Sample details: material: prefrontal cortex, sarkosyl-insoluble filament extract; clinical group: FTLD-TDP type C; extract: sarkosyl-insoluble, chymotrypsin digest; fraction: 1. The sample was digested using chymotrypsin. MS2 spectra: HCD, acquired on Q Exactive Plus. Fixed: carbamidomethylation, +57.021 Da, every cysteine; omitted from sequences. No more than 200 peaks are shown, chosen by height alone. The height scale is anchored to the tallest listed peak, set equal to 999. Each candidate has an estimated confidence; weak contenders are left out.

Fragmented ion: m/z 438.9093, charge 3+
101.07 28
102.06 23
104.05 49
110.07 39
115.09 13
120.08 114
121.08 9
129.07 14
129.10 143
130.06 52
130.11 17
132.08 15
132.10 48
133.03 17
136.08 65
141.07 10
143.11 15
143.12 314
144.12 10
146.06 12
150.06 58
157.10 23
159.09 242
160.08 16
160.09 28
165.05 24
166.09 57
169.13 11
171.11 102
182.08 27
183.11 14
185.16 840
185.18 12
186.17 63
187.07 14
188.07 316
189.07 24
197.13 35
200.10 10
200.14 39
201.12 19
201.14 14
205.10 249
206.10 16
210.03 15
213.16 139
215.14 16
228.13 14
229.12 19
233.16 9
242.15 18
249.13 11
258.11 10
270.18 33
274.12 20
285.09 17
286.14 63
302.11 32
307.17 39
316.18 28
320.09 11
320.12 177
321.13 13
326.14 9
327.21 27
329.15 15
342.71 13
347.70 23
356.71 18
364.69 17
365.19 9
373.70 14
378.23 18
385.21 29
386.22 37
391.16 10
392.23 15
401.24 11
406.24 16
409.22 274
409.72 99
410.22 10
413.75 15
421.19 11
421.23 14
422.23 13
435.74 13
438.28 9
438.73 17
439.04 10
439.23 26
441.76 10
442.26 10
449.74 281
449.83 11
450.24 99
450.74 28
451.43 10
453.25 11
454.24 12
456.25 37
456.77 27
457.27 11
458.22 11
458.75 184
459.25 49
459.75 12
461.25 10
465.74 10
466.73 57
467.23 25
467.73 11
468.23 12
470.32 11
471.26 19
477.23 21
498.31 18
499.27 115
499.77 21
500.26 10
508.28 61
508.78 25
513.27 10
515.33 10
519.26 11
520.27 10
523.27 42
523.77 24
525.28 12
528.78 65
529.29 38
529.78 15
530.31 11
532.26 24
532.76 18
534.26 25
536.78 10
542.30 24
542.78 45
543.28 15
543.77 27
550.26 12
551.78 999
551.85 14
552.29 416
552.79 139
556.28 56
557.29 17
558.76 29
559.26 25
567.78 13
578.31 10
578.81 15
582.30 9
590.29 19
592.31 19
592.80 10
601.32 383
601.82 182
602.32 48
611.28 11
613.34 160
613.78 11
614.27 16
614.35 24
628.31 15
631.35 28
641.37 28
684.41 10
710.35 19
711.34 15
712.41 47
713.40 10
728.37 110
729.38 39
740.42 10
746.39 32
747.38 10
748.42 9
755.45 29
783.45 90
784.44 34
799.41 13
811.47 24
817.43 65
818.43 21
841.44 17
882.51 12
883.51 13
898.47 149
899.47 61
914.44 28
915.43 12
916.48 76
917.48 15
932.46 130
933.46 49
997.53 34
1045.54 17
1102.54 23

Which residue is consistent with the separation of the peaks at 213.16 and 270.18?
The residue matching the gap of 57.02 is glycine (G), residue mass 57.02.

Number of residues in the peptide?
The peptide is 12 residues long.

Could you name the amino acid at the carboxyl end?
It is tryptophan (W).

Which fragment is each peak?
205.10: y1 +W
320.12: y2 +D
391.16: y3 +A
590.29: y5 +KA
817.43: y7 +AR
409.22: y7²⁺
932.46: y8 +D
466.73: y8²⁺
1045.54: y9 +L
523.27: y9²⁺
551.78: y10²⁺ +G
601.32: y11²⁺ +V
213.16: b2 +LV
270.18: b3 +G
302.11: y2-H2O
799.41: y7-H2O
914.44: y8-H2O
458.22: y8-NH3²⁺
542.78: y10-H2O²⁺
592.31: y11-H2O²⁺
592.80: y11-NH3²⁺
185.16: a2
129.10: int VG-CO
143.12: int GL-CO
157.10: int VG
171.11: int GL
187.07: int DA
200.14: int KA
201.12: int LD-CO
229.12: int LD
258.11: int AAD
286.14: int GLD
385.21: int VGLD
456.25: int LDAR
471.26: int DARK
159.09: immonium W
130.11: int VG-CO+i
144.12: int GL-CO+i
160.09: immonium W+i
186.17: a2+i
201.14: int KA+i
206.10: y1+i
321.13: y2+i
409.72: y7²⁺+i
410.22: y7²⁺+2i
467.23: y8²⁺+i
467.73: y8²⁺+2i
523.77: y9²⁺+i
543.28: y10-H2O²⁺+i
552.29: y10²⁺+i
552.79: y10²⁺+2i
601.82: y11²⁺+i
602.32: y11²⁺+2i
818.43: y7+i
933.46: y8+i

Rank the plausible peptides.
LVGLDARKAADW
P(correct): 0.99
Also possible: none close